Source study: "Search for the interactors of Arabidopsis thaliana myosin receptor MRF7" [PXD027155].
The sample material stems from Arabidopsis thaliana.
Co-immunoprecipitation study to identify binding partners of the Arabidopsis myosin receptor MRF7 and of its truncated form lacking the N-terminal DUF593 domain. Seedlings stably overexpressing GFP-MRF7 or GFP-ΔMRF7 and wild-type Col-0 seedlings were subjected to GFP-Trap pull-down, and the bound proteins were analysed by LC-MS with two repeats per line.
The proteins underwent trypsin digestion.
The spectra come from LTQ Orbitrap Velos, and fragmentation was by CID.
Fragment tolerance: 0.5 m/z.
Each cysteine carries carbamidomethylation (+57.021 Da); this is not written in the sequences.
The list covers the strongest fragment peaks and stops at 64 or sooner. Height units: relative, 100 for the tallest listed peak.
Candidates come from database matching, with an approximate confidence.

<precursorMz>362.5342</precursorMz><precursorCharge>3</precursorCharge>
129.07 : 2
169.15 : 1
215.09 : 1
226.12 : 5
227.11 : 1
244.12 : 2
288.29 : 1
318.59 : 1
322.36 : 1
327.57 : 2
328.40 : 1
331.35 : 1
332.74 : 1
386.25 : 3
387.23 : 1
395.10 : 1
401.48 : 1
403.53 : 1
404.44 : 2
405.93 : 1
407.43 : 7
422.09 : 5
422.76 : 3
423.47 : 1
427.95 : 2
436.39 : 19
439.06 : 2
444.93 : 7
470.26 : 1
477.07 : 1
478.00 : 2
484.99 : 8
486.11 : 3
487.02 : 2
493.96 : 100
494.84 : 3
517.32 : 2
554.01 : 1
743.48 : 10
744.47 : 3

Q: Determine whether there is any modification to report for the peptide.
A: None.

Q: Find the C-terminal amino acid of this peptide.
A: The residue is lysine (K).

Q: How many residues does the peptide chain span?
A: 9 amino acid residues.

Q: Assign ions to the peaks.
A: 404.44 -> y3 +QEK, 743.48 -> y6 +PEI, 436.39 -> y7 2+ +K, 493.96 -> y8 2+ +D, 386.25 -> y3-H2O, 484.99 -> y8-H2O 2+, 744.47 -> y6 isotope

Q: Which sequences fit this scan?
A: VDKPEIQEK 99%

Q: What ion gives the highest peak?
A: The m/z 493.96 peak is y8 2+, meaning the last 8 residues (DKPEIQEK), charge 2+.

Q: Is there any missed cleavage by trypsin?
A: There are none.

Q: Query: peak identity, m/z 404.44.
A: The peak at m/z 404.44 is the ion y3, which here means the last 3 residues (QEK), charge 1+.

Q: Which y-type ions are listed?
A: y3, y6, y7 and y8.